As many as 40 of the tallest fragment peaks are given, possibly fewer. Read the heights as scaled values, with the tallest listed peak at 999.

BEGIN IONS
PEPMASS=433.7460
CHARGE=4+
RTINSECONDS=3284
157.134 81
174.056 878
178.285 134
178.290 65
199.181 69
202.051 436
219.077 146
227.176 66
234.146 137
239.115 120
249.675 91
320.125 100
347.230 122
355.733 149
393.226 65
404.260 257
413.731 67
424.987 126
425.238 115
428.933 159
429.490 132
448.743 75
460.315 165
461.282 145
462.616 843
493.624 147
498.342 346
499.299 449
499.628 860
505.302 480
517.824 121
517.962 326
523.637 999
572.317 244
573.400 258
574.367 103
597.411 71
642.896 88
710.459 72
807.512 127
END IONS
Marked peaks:
| m/z | ion |
|---|---|
| 234.146 | y2 +SK |
| 347.230 | y3 +L |
| 460.315 | y4 +I |
| 573.400 | y5 +I |
| 710.459 | y6 +H |
| 355.733 | y6 2+ |
| 807.512 | y7 +P |
| 404.260 | y7 2+ |
| 461.282 | y8 2+ +N |
| 517.824 | y9 2+ +I |
| 574.367 | y10 2+ +L |
| 642.896 | y11 2+ +H |
| 428.933 | y11 3+ |
| 462.616 | y12 3+ +T |
| 505.302 | y13 3+ +Q |
| 429.490 | p-NH3 4+ |
Match: W(+31.99)QTHLINPHIILSK (90%)
Mods: dioxidation on W1
Calculated monoisotopic mass: 1730.9468 Da
Matched intensity: 36%
Taxon: Escherichia coli
Measured neutral mass: 1730.955 Da
Stretches of unproven order: S13-K14

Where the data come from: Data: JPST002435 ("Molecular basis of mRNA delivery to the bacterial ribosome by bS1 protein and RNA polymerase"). Derived from Escherichia coli. Conditions of this sample: fraction: peptide SEC fraction 10. Protease for the digest: trypsin. Measured on Orbitrap Fusion Lumos (HCD).